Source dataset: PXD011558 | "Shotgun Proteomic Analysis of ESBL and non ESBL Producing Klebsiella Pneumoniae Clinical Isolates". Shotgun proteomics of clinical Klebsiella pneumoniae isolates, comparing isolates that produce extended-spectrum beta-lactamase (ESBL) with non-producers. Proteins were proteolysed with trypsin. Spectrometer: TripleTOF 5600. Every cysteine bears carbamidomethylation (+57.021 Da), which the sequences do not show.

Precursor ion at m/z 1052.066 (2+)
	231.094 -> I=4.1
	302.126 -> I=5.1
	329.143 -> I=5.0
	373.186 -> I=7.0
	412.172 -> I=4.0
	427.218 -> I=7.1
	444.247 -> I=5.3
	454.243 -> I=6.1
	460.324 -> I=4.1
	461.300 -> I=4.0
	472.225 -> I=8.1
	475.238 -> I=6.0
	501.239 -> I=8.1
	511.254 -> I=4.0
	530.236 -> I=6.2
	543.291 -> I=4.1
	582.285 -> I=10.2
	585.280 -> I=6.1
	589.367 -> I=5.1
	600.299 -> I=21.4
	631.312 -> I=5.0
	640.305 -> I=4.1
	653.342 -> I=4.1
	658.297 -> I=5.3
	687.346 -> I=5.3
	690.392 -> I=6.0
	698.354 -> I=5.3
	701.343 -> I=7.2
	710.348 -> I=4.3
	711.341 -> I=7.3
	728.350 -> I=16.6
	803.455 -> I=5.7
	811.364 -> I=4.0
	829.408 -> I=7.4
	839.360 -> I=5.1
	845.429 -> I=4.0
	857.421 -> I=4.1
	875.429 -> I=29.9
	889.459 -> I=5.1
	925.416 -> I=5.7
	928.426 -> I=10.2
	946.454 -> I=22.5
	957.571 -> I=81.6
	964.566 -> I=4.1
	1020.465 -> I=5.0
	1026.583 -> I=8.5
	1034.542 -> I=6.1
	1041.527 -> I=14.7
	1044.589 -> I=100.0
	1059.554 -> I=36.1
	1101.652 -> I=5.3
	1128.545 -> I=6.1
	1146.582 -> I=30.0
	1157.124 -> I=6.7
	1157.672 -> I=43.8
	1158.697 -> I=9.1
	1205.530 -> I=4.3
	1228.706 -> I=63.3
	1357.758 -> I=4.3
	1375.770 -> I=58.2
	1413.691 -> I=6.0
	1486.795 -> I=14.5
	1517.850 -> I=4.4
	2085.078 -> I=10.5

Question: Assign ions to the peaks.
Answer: {"y4": 460.324, "y5": 589.367, "y6": 690.392, "y9": 957.571, "y10": 1044.589, "y11": 1157.672, "y12": 1228.706, "y13": 1375.770, "b5": 472.225, "b7": 600.299, "b8": 728.350, "b9": 875.429, "b10": 946.454, "b11": 1059.554, "b12": 1146.582, "b15": 1413.691, "y10-H2O": 1026.583, "y13-H2O": 1357.758, "y14-NH3": 1486.795, "b5-H2O": 454.243, "b6-H2O": 511.254, "b7-H2O": 582.285, "b8-H2O": 710.348, "b8-NH3": 711.341, "b9-H2O": 857.421, "b10-H2O": 928.426, "b11-H2O": 1041.527, "b12-H2O": 1128.545, "a5": 444.247, "int(TE)": 231.094, "int(EAGA)": 329.143, "int(PGLTES)": 585.280}

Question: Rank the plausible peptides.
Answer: AVTEAGAQFAISPGLTESLLK
How sure: near certain

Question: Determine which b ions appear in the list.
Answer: b5, b7, b8, b9, b10, b11, b12 and b15.